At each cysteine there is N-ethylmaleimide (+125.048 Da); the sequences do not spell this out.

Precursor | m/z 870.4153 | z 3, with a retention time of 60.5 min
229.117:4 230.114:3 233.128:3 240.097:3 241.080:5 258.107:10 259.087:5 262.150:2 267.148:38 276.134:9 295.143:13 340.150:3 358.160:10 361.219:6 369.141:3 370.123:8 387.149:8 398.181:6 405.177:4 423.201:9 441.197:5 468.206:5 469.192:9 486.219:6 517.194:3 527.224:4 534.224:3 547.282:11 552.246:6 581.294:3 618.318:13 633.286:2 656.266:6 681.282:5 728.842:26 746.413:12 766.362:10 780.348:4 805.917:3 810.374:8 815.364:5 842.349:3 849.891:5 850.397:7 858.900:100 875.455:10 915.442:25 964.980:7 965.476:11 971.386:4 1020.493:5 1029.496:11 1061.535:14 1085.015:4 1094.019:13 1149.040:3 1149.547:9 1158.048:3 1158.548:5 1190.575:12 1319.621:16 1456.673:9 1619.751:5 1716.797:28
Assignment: FFQEEVIPYHEEWEKAGEVSR (99%)
Modified residues: none; Theoretical neutral mass: 2608.2234 Da; Cleavages seen: 17 of 20; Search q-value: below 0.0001; Organism: Rattus norvegicus; Order not shown by the fragments: G17-E18, S20-R21
Marked peaks:
858.900,y(14)(2+)
267.148,a(2)
1716.797,y(14)
728.842,y(12)(2+)
915.442,y(15)(2+)
1319.621,y(11)
1061.535,y(9)
1094.019,y(18)(2+)
618.318,y(6)
295.143,b(2)
1190.575,y(10)
746.413,y(7)
547.282,y(5)
965.476,y(16)(2+) iso1
1029.496,y(17)(2+)
258.107,internal QE
875.455,y(8)
358.160,internal EEV
423.201,b(3)
276.134,internal FQ
1456.673,y(12)
387.149,internal QEE
810.374,y(13)(2+)
850.397,y(14)-18(2+) iso1
964.980,y(16)(2+)
656.266,internal PYHEE
398.181,internal PYH
361.219,y(3)
486.219,internal QEEV
552.246,b(4)
1020.493,y(17)-18(2+)
1158.548,y(19)(2+) iso1
849.891,y(14)-18(2+)
681.282,b(5)
1619.751,y(13)
1085.015,y(18)-18(2+)
229.117,internal EV
405.177,internal FQE
527.224,internal PYHE
780.348,b(6)
340.150,internal EEV-18
1158.048,y(19)(2+)
842.349,internal PYHEEW
1149.040,y(19)-18(2+)
369.141,internal QEE-18
240.097,internal QE-18
230.114,internal QE-28
262.150,y(2)

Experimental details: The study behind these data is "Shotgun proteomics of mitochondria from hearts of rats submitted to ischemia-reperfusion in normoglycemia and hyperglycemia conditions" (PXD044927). The sample derives from Rattus norvegicus. Proteins were cut into peptides with trypsin. Acquired on Q Exactive HF.